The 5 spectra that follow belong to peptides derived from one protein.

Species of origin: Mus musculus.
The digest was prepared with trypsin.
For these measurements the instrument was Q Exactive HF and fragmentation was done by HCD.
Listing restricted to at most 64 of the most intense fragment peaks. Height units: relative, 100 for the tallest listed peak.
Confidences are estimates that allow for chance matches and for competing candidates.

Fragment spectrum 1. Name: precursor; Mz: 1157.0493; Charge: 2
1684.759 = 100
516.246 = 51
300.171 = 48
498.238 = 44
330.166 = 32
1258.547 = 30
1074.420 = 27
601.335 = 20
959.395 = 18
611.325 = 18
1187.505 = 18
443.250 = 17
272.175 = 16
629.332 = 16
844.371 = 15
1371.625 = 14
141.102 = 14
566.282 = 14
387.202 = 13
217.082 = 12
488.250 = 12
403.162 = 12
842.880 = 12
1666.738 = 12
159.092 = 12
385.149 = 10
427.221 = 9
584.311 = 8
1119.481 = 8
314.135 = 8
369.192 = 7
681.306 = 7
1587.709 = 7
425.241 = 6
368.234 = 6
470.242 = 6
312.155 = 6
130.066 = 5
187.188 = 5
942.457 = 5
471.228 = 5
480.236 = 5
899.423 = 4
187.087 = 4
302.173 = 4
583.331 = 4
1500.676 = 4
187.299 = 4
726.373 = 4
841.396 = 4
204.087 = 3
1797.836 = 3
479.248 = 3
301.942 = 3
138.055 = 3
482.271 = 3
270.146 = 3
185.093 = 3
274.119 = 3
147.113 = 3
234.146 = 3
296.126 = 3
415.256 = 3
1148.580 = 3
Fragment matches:
m/z 1684.76: y(16)
m/z 516.25: b(4)
m/z 300.17: b(2)
m/z 498.24: b(4)-H2O
m/z 330.17: internal SEI
m/z 1258.55: y(12)
m/z 1074.42: y(10)
m/z 601.34: a(5)
m/z 959.40: y(9)
m/z 611.33: b(5)-H2O
m/z 1187.51: y(11)
m/z 272.18: a(2)
m/z 629.33: b(5)
m/z 844.37: y(8)
m/z 1371.63: y(13)
m/z 566.28: y(6)
m/z 387.20: b(3)
m/z 217.08: internal SE
m/z 488.25: a(4)
m/z 403.16: internal WSE
m/z 842.88: y(16)++
m/z 1666.74: y(16)-H2O
m/z 159.09: Imm-W
m/z 385.15: internal WSE-H2O
m/z 427.22: internal SEIP
m/z 314.14: internal PSE
m/z 369.19: b(3)-H2O
m/z 681.31: y(7)
m/z 1587.71: y(15)
m/z 312.16: internal SEI-H2O
m/z 942.46: b(8)
m/z 899.42: y(17)++
m/z 1500.68: y(14)
m/z 726.37: b(6)
m/z 1797.84: y(17)
m/z 479.25: y(5)
m/z 185.09: internal PS
m/z 274.12: internal WS
m/z 147.11: y(1)
m/z 234.15: y(2)
m/z 296.13: internal PSE-H2O
Best candidate: LWSEIPSEIAIDDYDSSGTSK
Confidence in the match: secure, 99%

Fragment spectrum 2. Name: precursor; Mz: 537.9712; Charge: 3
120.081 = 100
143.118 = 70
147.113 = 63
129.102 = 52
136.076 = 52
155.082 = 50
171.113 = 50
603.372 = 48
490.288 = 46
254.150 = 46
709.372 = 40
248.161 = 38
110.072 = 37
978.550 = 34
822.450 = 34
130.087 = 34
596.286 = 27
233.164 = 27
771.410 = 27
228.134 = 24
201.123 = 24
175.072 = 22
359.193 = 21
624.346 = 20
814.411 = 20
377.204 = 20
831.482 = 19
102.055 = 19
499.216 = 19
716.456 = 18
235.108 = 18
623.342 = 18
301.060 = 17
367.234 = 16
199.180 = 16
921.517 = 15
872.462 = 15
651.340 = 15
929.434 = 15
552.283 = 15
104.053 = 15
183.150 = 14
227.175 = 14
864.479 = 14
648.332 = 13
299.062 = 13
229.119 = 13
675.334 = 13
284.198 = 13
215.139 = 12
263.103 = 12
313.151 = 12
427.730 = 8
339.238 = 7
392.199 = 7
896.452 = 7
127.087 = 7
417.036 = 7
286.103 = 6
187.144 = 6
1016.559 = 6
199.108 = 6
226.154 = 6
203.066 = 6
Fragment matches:
m/z 143.12: a(2)
m/z 147.11: y(1)
m/z 129.10: y(1)-H2O
m/z 171.11: b(2)
m/z 603.37: y(5)
m/z 490.29: y(4)
m/z 248.16: y(2)
m/z 130.09: y(1)-NH3
m/z 359.19: y(3)-H2O
m/z 377.20: y(3)
m/z 831.48: y(7)
m/z 102.06: Imm-E
m/z 499.22: internal PTNAD
m/z 716.46: y(6)
m/z 284.20: b(3)
m/z 313.15: internal NPT
m/z 896.45: b(9)
m/z 1016.56: y(9)
Best candidate: AVLNPTNADILIETK
Confidence in the match: secure, 99%

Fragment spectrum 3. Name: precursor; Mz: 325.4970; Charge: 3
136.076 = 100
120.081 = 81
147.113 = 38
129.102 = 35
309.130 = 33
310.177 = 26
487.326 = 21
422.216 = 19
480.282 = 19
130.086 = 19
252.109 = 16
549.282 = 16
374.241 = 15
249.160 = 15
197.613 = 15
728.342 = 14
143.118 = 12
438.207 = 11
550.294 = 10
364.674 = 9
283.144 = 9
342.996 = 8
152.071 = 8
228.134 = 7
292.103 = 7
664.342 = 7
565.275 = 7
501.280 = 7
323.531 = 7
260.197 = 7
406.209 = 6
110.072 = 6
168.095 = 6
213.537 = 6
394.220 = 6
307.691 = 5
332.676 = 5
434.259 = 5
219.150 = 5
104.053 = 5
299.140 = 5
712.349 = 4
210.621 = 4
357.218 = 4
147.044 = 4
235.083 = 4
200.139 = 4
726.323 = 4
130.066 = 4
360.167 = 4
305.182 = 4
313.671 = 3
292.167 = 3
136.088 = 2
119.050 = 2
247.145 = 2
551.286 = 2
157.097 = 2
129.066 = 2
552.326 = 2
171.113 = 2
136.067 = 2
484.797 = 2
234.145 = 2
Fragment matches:
m/z 136.08: Imm-Y
m/z 120.08: Imm-F
m/z 147.11: y(1)
m/z 129.10: y(1)-H2O
m/z 130.09: y(1)-NH3
m/z 728.34: y(5)
m/z 438.21: y(6)++
m/z 364.67: y(5)++
m/z 283.14: y(4)++
m/z 664.34: y(5)-CH4SO
m/z 565.28: y(4)
m/z 501.28: y(4)-CH4SO
m/z 406.21: y(6)-CH4SO++
m/z 332.68: y(5)-CH4SO++
m/z 219.15: a(2)
m/z 104.05: Imm-M
m/z 247.15: b(2)
Best candidate: VFYDRM[Oxidation]K
Confidence in the match: probable, 90%

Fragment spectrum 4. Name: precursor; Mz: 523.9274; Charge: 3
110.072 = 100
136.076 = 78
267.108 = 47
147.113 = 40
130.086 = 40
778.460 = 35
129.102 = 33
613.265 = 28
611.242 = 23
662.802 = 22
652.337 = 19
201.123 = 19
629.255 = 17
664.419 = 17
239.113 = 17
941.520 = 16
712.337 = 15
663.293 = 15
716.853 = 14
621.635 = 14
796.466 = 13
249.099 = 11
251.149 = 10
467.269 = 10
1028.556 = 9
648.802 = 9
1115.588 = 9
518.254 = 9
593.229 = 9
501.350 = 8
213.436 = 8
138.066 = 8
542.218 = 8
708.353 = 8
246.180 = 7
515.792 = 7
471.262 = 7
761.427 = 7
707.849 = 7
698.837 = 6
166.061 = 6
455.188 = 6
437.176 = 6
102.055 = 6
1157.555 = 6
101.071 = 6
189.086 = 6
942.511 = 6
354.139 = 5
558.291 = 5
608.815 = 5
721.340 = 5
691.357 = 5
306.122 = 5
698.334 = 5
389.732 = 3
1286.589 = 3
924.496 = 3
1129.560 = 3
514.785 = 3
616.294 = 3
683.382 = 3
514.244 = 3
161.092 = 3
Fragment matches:
m/z 110.07: Imm-H
m/z 136.08: Imm-Y
m/z 267.11: b(2)
m/z 147.11: y(1)
m/z 130.09: y(1)-NH3
m/z 778.46: y(6)
m/z 129.10: y(1)-H2O
m/z 613.27: b(10)++
m/z 611.24: b(6)-H2O
m/z 662.80: b(11)++
m/z 652.34: y(11)++
m/z 629.26: b(6)
m/z 664.42: y(5)
m/z 239.11: a(2)
m/z 941.52: y(7)
m/z 712.34: b(12)++
m/z 716.85: y(12)++
m/z 249.10: b(2)-H2O
m/z 1028.56: y(8)
m/z 1115.59: y(9)
m/z 518.25: precursor-NH3+++
m/z 501.35: y(4)
m/z 542.22: b(5)
m/z 708.35: y(12)-NH3++
m/z 246.18: y(2)
m/z 471.26: y(7)++
m/z 761.43: y(6)-NH3
m/z 707.85: y(12)-H2O++
m/z 455.19: b(4)
m/z 437.18: b(4)-H2O
m/z 102.06: Imm-E
m/z 189.09: internal ST
m/z 354.14: b(3)
m/z 558.29: y(9)++
m/z 608.82: y(10)++
m/z 306.12: b(6)-H2O++
m/z 389.73: y(6)++
m/z 924.50: y(7)-NH3
m/z 514.79: y(8)++
m/z 161.09: internal ST-CO
Best candidate: HESTSSYNYRVVK
Confidence in the match: secure, 99%

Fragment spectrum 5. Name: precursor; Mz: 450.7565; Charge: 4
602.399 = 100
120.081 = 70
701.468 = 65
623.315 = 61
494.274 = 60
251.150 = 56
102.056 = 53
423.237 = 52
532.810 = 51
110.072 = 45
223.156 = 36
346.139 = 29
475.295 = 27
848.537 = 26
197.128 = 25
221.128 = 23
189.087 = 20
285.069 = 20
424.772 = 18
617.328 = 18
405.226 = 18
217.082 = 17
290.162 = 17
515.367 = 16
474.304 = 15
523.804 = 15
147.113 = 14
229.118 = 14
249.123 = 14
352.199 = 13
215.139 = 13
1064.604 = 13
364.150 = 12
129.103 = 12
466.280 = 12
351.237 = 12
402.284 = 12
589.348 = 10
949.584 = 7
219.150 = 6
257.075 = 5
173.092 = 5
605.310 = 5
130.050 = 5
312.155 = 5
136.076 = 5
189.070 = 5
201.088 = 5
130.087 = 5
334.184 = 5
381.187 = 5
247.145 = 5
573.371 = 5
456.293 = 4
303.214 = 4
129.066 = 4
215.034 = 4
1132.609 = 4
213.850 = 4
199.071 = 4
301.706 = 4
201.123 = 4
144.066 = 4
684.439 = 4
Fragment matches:
m/z 602.40: y(5)
m/z 120.08: Imm-F
m/z 701.47: y(6)
m/z 623.32: b(6)
m/z 494.27: b(5)
m/z 251.15: b(2)
m/z 102.06: Imm-E
m/z 423.24: b(4)
m/z 532.81: y(9)++
m/z 110.07: Imm-H
m/z 223.16: a(2)
m/z 346.14: internal DTF-H2O
m/z 475.30: y(8)++
m/z 848.54: y(7)
m/z 197.13: internal IT-H2O
m/z 221.13: internal TF-CO
m/z 189.09: internal DT-CO
m/z 424.77: y(7)++
m/z 405.23: b(4)-H2O
m/z 217.08: internal DT
m/z 515.37: y(4)
m/z 523.80: y(9)-H2O++
m/z 147.11: y(1)
m/z 229.12: internal ID
m/z 249.12: internal TF
m/z 352.20: b(3)
m/z 215.14: internal IT
m/z 1064.60: y(9)
m/z 364.15: internal DTF
m/z 129.10: y(1)-H2O
m/z 466.28: a(5)
m/z 351.24: y(6)++
m/z 402.28: y(3)
m/z 589.35: y(10)++
m/z 949.58: y(8)
m/z 219.15: internal FV-CO
m/z 173.09: internal TA
m/z 605.31: b(6)-H2O
m/z 201.09: internal AE
m/z 130.09: y(1)-NH3
m/z 334.18: b(3)-H2O
m/z 247.15: internal FV
m/z 456.29: internal SLVR
m/z 303.21: y(2)
m/z 199.07: internal DT-H2O
m/z 301.71: y(5)++
m/z 201.12: internal SL
m/z 684.44: y(6)-NH3
Best candidate: HITAAEIDTFVSLVRK
Confidence in the match: secure, 99%

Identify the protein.
Inositol 1,4,5-trisphosphate-gated calcium channel ITPR1 (Itpr1, P11881).